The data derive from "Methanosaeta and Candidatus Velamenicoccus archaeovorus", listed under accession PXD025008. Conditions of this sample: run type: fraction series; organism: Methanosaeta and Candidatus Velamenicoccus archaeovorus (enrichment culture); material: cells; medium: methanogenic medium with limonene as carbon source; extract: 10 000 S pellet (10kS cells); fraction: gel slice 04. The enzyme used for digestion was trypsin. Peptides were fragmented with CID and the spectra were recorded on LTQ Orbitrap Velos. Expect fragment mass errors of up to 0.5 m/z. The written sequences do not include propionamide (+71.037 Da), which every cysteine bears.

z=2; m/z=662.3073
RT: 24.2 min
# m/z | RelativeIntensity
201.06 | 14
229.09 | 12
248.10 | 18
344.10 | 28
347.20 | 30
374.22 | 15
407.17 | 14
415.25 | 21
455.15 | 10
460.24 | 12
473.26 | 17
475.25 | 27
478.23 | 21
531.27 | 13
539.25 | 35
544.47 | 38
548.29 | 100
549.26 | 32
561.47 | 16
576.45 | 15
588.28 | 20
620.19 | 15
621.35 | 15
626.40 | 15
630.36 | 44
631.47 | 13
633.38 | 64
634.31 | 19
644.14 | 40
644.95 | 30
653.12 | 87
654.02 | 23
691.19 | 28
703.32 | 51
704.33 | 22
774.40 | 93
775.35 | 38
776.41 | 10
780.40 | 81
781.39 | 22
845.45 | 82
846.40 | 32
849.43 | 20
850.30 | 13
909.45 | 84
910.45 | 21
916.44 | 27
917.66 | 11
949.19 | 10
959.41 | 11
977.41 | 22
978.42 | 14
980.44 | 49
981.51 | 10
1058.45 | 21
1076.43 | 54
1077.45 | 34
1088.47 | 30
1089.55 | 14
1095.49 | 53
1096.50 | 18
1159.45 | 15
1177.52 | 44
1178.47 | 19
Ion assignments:
248.10 → y2
347.20 → y3
475.25 → y4
576.45 → y5
633.38 → y6
780.40 → y7
909.45 → y8
455.15 → y8++
980.44 → y9
1095.49 → y10
548.29 → y10++
229.09 → b2
344.10 → b3
415.25 → b4
691.19 → b6
849.43 → b8
977.41 → b9
1076.43 → b10
1177.52 → b11
959.41 → b9-H2O
1058.45 → b10-H2O
1159.45 → b11-H2O
201.06 → a2
653.12 → precursor-H2O++
634.31 → y6 iso1
781.39 → y7 iso1
850.30 → b8 iso1
910.45 → y8 iso1
978.42 → b9 iso1
981.51 → y9 iso1
1077.45 → b10 iso1
1096.50 → y10 iso1
1178.47 → b11 iso1
Sequence: DLDAEM(+15.99)GTQVTK
ID confidence: 99%
Mods: oxidation on M6
Precursor mass error: -1.8 ppm
Matched intensity: 56%
Precursor neutral mass: 1322.600 Da
Residues the ladder does not order: D1-L2